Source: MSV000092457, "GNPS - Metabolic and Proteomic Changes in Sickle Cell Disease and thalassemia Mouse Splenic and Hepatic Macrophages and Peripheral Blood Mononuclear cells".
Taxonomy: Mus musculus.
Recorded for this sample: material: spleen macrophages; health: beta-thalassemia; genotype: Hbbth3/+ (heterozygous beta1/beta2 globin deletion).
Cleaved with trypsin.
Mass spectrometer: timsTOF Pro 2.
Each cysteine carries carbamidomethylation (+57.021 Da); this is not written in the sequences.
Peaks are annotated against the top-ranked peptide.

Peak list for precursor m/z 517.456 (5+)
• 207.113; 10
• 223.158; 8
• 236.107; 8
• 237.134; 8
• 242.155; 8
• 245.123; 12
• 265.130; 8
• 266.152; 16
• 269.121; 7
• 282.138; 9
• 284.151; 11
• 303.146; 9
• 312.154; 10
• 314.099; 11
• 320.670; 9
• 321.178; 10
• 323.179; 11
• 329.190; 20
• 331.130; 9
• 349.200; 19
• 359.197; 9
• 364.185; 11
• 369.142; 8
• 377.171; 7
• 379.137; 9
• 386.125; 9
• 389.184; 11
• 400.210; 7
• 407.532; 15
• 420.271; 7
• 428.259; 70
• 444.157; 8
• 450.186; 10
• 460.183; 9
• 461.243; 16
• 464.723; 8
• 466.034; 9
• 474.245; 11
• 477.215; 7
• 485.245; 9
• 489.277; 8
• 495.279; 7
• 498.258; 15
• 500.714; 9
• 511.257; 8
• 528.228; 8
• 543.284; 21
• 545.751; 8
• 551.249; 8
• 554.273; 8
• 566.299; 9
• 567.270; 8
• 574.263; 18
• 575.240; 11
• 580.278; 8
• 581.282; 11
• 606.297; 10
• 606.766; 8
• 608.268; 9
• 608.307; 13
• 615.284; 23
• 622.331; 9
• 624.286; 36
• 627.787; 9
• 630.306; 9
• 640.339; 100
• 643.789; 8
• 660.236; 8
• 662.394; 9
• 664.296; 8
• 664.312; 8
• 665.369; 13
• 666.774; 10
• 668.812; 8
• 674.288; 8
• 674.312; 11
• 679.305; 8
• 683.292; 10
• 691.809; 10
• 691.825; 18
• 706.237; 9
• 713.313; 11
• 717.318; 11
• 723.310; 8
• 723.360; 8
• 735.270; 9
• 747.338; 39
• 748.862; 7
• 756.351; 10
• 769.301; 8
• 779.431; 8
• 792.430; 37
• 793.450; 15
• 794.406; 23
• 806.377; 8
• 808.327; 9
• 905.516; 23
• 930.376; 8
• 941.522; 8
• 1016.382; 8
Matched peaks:
- y3, 329.190
- y4, 428.259
- y5, 543.284
- y6, 640.339
- y6^2+, 320.670
- b6, 723.360
- b11^2+, 624.286
- b13^2+, 756.351
- y6-H2O, 622.331
- y6-NH3^2+, 312.154
- b3-H2O, 349.200
- b11-H2O^2+, 615.284
- b13-H2O^2+, 747.338
- internal YTV, 364.185
Top hit: KTHIQDNHDGTYTVAYVPDVPGR, 0.90
Chemical formula: C113H171N33O37; Monoisotopic mass: 2582.2514 Da; Bond coverage: 7 of 22; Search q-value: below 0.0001; Protein's organism: Mus musculus; Measured neutral mass: 2582.244 Da